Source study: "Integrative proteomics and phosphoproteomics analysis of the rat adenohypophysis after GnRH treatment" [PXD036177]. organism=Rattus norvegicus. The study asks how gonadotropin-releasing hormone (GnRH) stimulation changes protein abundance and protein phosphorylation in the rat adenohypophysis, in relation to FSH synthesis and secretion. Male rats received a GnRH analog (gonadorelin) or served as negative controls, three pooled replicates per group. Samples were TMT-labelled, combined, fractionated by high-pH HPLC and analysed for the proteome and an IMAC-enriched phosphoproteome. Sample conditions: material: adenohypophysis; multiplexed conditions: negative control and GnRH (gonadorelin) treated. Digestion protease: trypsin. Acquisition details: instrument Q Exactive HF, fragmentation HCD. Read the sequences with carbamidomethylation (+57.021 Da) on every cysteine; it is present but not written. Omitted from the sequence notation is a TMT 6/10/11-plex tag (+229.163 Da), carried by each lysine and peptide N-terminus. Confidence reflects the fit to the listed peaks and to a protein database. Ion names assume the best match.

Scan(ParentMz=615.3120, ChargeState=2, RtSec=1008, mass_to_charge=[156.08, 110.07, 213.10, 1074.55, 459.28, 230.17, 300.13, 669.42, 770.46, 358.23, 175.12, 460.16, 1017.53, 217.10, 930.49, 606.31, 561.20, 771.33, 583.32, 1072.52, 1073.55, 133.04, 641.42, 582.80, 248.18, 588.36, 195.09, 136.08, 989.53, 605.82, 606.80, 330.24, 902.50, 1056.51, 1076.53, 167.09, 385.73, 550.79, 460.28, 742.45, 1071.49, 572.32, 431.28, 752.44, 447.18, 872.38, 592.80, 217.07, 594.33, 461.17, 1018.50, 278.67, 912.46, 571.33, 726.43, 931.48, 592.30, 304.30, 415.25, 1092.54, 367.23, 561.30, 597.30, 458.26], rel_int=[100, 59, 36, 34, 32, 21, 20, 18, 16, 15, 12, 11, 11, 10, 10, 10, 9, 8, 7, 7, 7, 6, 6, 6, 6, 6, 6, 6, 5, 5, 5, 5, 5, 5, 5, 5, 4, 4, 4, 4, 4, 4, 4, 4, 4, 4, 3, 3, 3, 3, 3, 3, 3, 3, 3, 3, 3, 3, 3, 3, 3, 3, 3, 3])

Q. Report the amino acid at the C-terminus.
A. Histidine (H).

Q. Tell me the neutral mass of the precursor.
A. Neutral mass = 2 × (m/z − 1.00728) = 1228.609 Da.

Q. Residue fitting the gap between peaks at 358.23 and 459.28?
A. The peaks are 101.05 apart, matching threonine (T) with residue mass 101.05.

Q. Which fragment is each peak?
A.
110.07  Imm-H
133.04  Imm-C(cam)
156.08  y1
195.09  y2-H2O
213.10  y2
230.17  intact tag
300.13  y3
330.24  a1
358.23  b1
431.28  a2
459.28  b2
460.16  y4
606.31  prec-H2O^2
606.80  prec-NH3^2
641.42  a4
669.42  b4
770.46  b5
902.50  a6
930.49  b6
989.53  a7
1017.53  b7
1074.55  b8

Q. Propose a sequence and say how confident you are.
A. QTPLTCSGH [99%]

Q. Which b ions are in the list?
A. b1, b2, b4, b5, b6, b7 and b8.

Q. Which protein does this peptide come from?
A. Serine-threonine kinase receptor-associated protein (Strap, Q5XIG8), residues 5 to 13; it is shared, with other genes numbering 1.

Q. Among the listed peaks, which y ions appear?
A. y1, y2, y3 and y4.